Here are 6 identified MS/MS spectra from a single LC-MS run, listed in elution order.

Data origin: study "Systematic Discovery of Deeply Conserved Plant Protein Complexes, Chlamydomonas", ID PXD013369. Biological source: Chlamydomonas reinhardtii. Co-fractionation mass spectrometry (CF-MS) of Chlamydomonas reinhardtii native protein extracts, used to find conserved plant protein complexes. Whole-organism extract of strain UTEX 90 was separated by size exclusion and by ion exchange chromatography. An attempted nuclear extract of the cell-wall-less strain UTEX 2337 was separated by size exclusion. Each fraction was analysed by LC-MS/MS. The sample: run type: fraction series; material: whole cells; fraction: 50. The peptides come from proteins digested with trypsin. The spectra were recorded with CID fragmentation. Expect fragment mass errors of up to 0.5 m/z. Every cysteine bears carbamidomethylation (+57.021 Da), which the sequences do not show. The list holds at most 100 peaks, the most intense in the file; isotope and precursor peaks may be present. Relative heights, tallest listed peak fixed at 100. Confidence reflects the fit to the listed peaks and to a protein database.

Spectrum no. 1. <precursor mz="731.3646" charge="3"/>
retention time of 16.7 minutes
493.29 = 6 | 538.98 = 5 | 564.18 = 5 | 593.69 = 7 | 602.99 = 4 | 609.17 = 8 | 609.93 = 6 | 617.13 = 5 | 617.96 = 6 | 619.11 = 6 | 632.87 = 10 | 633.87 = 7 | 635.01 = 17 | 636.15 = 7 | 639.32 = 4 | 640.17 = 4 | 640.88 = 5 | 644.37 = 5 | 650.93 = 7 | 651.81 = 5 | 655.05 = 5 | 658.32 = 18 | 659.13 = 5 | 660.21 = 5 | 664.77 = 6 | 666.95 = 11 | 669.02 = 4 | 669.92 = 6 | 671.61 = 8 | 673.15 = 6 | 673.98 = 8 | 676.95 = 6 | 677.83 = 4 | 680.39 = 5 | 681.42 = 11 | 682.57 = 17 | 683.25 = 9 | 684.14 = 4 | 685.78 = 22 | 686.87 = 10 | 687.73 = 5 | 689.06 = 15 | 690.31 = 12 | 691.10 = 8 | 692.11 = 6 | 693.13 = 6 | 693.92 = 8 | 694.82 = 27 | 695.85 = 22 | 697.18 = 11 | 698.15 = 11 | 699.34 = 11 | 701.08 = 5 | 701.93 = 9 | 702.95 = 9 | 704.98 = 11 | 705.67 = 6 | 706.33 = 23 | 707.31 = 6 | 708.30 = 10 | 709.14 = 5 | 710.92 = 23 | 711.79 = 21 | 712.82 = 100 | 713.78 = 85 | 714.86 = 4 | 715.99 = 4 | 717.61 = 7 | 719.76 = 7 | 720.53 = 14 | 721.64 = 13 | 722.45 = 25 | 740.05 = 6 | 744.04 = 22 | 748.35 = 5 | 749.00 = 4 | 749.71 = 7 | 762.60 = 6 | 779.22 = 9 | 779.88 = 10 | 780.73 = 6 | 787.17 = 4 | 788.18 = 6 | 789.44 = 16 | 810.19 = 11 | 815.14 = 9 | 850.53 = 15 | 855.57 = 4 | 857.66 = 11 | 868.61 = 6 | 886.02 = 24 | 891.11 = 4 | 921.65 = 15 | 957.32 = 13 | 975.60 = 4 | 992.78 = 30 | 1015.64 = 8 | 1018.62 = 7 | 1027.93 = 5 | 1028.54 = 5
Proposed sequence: HAAAAAAAAPGDGGGGAEVAGSATKR 99%
Fragment assignments: b6 = 493.29, b7 = 564.18, y15++ = 666.95, y7 = 690.31, b9 = 706.33, b9 M+1 = 707.31, y17++ = 744.04, y8 = 789.44, y19++ = 815.14, y20++ or b22-H2O++ = 850.53, y21++ or b23-H2O++ = 886.02, y22++ = 921.65, b12-H2O or y23++ = 957.32, y24++ = 992.78

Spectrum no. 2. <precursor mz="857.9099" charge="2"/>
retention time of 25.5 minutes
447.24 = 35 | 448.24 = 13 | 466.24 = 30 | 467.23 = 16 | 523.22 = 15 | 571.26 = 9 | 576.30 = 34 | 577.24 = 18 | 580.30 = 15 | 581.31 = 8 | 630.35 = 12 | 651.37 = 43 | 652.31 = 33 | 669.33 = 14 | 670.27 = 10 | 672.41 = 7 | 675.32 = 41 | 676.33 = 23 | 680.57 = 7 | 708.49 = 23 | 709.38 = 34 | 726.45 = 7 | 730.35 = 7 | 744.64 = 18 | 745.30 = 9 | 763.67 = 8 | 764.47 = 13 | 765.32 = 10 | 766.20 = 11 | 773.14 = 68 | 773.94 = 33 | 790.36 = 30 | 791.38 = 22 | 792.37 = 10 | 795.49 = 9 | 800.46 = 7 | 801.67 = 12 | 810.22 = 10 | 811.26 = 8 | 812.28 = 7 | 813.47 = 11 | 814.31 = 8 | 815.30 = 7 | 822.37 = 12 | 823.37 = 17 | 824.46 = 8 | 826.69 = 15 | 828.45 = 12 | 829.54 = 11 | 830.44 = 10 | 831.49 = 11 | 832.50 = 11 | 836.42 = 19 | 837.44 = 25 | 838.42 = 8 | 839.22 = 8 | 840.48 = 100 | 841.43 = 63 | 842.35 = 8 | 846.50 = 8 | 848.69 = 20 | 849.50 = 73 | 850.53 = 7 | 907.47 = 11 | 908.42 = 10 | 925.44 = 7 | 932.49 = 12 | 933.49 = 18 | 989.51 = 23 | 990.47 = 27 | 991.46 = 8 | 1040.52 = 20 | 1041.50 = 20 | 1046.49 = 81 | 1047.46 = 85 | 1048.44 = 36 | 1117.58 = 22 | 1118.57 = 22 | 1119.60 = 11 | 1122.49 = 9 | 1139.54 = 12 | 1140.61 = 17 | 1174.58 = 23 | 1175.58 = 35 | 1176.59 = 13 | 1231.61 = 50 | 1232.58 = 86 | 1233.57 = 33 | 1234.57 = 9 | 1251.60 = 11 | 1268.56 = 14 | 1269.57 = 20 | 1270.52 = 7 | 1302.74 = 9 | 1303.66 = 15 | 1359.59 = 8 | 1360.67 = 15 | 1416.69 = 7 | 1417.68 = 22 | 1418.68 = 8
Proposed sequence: GLGAGGAGGAGGAADVEGGTGR 99%
Fragment assignments: y5 = 447.24, y5 M+1 = 448.24, b7-H2O = 466.24, b8-H2O = 523.22, y6 = 576.30, b9-H2O = 580.30, b10-H2O = 651.37, b10 = 669.33, y7 = 675.32, y7 M+1 = 676.33, y17++ = 680.57, b11 = 726.45, y20++ = 773.14, y8 = 790.36, b13-H2O = 836.42, b14-H2O = 907.47, b14 = 925.44, y10 = 932.49, y11 = 989.51, b15 = 1040.52, y12 = 1046.49, y13 = 1117.58, b16 = 1139.54, y14 = 1174.58, y15 = 1231.61, b17 = 1268.56, y16 = 1302.74, y17 = 1359.59, y18 = 1416.69

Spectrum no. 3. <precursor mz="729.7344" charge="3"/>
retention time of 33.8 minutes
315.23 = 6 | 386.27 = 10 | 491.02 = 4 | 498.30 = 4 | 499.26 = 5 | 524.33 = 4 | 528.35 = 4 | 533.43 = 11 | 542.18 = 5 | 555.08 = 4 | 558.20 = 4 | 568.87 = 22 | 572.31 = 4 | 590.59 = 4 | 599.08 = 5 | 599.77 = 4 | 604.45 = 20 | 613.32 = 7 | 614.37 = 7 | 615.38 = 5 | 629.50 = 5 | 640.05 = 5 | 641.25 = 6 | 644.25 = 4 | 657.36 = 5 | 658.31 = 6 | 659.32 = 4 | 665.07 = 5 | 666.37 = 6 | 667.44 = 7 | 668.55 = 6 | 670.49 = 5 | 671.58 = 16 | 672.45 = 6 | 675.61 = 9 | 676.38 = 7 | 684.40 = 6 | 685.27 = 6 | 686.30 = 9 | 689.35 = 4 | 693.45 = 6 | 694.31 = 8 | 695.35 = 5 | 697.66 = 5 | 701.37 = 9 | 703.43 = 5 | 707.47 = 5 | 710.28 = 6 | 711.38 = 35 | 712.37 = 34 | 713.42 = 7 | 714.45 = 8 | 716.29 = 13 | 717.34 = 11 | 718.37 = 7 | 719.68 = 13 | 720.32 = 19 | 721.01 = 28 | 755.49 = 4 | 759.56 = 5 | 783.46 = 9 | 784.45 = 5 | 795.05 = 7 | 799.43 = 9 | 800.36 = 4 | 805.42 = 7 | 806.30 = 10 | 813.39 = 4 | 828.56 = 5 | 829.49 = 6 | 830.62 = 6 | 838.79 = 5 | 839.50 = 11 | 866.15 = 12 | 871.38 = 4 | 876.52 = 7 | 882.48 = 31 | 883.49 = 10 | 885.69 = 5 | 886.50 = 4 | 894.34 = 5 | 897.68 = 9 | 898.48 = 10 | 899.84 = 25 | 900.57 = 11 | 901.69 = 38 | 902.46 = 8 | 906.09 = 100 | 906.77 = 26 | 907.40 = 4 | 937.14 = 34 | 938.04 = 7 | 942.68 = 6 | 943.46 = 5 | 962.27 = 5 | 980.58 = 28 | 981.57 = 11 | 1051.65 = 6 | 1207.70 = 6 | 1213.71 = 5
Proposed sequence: KEAAAAAAPAAAAAAPAAAAAAAAPAK 99%
Fragment assignments: y3 = 315.23, y4 = 386.27, y6 = 528.35, b13++ = 533.43, b6 = 542.18, b14++ = 568.87, b15++ = 604.45, b7 = 613.32, b8-H2O = 666.37, y8 = 670.49, b8 = 684.40, b22++ = 866.15, b23++ = 901.69, b24++ = 937.14, y12 = 980.58, y12 M+1 = 981.57, y13 = 1051.65, b15 = 1207.70

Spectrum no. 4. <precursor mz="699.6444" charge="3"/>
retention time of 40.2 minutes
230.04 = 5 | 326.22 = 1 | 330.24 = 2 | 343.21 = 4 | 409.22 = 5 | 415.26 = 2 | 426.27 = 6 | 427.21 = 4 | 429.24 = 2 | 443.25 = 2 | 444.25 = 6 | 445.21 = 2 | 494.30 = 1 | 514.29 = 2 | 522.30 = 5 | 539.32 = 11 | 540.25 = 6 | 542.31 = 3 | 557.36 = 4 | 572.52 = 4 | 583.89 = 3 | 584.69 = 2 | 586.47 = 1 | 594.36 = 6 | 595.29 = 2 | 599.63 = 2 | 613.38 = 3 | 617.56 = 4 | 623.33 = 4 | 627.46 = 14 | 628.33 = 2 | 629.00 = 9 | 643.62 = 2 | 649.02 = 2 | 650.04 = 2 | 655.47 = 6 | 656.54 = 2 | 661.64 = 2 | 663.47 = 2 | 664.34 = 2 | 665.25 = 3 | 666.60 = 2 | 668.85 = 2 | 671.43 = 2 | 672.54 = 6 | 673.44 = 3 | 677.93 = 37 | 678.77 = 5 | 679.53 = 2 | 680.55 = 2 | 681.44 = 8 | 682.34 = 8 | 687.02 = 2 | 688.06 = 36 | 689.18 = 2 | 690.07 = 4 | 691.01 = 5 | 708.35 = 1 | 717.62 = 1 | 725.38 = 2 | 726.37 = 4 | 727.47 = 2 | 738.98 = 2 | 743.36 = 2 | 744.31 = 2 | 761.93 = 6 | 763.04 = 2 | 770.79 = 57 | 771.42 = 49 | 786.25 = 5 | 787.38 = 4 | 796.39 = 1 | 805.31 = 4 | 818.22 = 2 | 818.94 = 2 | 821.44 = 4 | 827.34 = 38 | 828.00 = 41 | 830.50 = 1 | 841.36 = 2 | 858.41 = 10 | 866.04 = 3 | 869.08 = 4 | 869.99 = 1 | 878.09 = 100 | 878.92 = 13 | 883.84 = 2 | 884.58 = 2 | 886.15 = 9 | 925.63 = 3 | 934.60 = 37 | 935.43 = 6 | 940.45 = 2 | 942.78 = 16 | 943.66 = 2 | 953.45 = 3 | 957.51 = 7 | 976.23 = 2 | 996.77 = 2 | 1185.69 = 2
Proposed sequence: DNLTLWTSEM(+15.99)QDDDKNR 99%
Fragment assignments: b2 = 230.04, b3 = 343.21, b4-H2O = 426.27, b4 = 444.25, b4 M+1 = 445.21, b5-H2O = 539.32, b5 = 557.36, y9++ = 583.89, y10++ = 627.46, y11++ = 677.93, b6-H2O = 725.38, y12++ = 770.79, y13++ = 827.34, y14++ = 878.09, y15++ = 934.60

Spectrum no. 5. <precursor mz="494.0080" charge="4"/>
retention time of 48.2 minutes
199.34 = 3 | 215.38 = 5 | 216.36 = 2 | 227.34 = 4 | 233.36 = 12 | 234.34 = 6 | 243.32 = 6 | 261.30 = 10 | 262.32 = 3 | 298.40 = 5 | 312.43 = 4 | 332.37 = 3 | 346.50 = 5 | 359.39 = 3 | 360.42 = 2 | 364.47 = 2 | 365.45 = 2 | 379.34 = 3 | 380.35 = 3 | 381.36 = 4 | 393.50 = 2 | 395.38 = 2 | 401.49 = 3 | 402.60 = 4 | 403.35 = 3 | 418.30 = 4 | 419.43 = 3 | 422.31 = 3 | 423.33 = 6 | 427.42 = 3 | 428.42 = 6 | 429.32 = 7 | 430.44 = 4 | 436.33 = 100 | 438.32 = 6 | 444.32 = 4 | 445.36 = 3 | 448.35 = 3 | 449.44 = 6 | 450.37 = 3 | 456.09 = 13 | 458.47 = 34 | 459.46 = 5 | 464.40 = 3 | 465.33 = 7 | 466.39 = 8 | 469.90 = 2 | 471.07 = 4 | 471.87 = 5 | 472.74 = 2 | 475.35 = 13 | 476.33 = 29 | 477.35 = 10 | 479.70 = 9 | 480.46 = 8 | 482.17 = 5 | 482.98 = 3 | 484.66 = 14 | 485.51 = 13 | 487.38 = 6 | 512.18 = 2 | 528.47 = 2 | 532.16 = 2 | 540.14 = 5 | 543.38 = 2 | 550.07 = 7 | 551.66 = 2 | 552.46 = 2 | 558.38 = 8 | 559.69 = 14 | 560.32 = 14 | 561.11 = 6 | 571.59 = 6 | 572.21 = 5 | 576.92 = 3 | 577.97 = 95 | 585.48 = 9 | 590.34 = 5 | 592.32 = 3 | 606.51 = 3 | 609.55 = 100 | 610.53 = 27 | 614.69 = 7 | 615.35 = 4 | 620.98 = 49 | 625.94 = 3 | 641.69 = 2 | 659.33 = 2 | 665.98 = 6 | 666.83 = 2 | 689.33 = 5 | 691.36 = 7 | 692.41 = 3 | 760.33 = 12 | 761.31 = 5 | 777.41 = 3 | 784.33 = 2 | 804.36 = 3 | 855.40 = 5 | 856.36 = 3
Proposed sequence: IEIRPMMNIALTYDHR 99%
Fragment assignments: b7++ = 436.33, y14+++ = 577.97, b10++ = 585.48, y4 = 590.34, b5 = 609.55, b5 M+1 = 610.53, y15+++ = 620.98, y5 = 691.36, y6 = 804.36

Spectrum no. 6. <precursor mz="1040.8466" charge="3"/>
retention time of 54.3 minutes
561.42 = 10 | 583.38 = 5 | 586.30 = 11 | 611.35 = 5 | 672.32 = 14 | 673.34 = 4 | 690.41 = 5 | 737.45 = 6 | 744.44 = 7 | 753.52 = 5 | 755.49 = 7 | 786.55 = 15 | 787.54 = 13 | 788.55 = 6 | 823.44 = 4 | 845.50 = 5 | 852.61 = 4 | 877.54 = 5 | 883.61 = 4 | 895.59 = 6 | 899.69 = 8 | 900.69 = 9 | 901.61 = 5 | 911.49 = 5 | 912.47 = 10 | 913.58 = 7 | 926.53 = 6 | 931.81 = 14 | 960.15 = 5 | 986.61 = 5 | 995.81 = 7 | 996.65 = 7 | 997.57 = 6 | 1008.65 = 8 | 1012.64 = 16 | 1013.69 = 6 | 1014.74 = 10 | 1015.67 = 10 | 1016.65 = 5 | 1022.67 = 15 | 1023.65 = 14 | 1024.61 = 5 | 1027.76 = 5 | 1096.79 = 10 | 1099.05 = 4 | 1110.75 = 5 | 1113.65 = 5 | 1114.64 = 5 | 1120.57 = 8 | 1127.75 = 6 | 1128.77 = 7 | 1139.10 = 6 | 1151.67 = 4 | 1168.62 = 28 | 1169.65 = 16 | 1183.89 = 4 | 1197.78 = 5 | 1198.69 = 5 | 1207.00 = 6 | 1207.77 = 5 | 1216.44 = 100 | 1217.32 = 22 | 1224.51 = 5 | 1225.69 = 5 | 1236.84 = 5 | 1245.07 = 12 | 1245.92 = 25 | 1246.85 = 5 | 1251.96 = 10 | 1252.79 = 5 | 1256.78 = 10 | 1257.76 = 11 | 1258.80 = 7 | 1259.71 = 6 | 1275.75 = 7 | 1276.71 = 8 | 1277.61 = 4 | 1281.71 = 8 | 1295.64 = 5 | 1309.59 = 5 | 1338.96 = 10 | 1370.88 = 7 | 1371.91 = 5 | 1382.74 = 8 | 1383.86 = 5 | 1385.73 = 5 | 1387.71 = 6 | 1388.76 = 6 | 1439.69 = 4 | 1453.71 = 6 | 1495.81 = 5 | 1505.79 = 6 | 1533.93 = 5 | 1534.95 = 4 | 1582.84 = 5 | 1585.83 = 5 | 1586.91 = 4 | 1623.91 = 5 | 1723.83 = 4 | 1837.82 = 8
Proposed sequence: (+42.01)-ATTESSAPAATTQPASTPLANSSLYVGDLEK 99%
Fragment assignments: y5 = 561.42, b7-H2O = 672.32, b7-H2O M+1 = 673.34, b7 = 690.41, y7 = 823.44, b10-H2O = 911.49, y18++ = 931.81, y19++ = 995.81, b11-H2O = 1012.64, b11-H2O M+1 = 1013.69, y21++ = 1096.79, y10 = 1110.75, b12-H2O = 1113.65, y24++ = 1216.44, y25++ = 1251.96, y27++ = 1338.96, y14 = 1505.79